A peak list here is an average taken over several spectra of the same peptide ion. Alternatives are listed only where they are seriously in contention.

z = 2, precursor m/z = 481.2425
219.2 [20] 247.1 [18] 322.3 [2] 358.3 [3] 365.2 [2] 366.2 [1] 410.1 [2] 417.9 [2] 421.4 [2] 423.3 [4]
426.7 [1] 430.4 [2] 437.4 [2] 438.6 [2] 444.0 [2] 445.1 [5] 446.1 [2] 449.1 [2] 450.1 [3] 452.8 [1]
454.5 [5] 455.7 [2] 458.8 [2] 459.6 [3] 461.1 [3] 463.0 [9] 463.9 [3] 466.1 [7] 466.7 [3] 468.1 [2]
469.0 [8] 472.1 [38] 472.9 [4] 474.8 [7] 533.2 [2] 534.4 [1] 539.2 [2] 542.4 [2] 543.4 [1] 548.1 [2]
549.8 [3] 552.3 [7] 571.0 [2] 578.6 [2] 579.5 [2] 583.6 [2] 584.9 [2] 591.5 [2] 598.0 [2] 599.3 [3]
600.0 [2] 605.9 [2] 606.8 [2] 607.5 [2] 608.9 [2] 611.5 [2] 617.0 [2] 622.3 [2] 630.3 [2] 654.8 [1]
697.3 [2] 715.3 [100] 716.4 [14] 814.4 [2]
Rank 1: FVYETFR (prob. 98%)
Molecular formula: C47H64N10O12; Monoisotopic mass: 960.4705 Da; Species: Schizosaccharomyces pombe
Fragment assignments:
a_2	219.2
b_2	247.1
y_2	322.3
b_3	410.1
y_3	423.3
precursor-H2O 2+	472.1
y_4	552.3
b_5-H2O	622.3
y_5-H2O	697.3
y_5	715.3
y_5 isotope	716.4

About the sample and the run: The sample was prepared from Schizosaccharomyces pombe. How were the ions fragmented? By CID. Fragment tolerance: 0.5 m/z.